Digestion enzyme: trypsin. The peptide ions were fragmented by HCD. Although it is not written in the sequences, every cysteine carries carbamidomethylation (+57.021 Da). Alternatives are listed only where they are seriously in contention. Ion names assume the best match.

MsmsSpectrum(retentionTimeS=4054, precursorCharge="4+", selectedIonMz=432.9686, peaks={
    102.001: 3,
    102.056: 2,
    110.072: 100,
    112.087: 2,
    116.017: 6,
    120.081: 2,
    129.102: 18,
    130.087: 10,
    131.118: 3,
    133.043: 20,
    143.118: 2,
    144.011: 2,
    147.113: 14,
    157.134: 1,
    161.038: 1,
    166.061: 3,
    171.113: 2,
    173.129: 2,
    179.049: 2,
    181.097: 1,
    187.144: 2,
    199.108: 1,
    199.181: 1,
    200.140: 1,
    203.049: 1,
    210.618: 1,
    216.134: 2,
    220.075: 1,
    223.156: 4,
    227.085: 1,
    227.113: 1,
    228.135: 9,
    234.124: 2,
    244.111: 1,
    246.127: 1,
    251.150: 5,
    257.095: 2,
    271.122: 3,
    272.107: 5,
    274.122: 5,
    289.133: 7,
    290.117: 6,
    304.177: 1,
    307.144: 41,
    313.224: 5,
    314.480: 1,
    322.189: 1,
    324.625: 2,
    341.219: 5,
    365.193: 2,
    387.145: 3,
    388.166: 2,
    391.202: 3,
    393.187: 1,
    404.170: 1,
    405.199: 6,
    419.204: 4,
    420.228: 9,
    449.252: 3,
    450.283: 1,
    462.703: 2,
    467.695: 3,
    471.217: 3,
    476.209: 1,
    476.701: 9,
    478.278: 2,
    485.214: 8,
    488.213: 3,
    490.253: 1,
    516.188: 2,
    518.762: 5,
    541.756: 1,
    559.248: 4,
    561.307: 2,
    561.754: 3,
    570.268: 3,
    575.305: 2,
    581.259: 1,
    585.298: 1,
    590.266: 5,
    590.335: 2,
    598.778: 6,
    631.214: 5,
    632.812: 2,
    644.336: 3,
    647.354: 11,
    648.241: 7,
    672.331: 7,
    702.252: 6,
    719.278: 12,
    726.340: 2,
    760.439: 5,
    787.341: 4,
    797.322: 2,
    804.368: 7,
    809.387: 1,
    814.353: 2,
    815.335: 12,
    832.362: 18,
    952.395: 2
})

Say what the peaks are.
ion	m/z
y1 +K	147.113
y2 +C	307.144
y3 +I	420.228
y3²⁺	210.618
y5 +GL	590.335
y6 +G	647.354
y7 +L	760.439
y8²⁺ +H	449.252
b3 +CSR	404.170
b5 +ED	648.241
b5²⁺	324.625
b6 +A	719.278
b7 +I	832.362
b8²⁺ +H	485.214
b9²⁺ +L	541.756
b10²⁺ +G	570.268
b11²⁺ +G	598.778
y1-H2O	129.102
y1-NH3	130.087
y2-H2O	289.133
y2-NH3	290.117
b3-NH3	387.145
b4-NH3	516.188
b5-NH3	631.214
b6-NH3	702.252
b7-H2O	814.353
b7-NH3	815.335
b8-NH3	952.395
b8-H2O²⁺	476.209
b8-NH3²⁺	476.701
b10-NH3²⁺	561.754
b11-NH3²⁺	590.266
a1	133.043
a2	220.075
a7	804.368
int LG-CO	143.118
int LG	171.113
int IH-CO	223.156
int LGG	228.135
int IC-CO	246.127
int IH	251.150
int IC	274.122
int AIH	322.189
int LGGL	341.219
int HLGG	365.193
int SRED	488.213
imm(E)	102.056
imm(H)	110.072
imm(R-NH3)	112.087

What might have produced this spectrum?
CSREDAIHLGGLICK, almost certain, 99%

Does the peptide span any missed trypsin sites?
n = 1; after R3.

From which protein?
Unconventional myosin-VIIb (Myo7b, Q99MZ6), residues 1923 to 1937.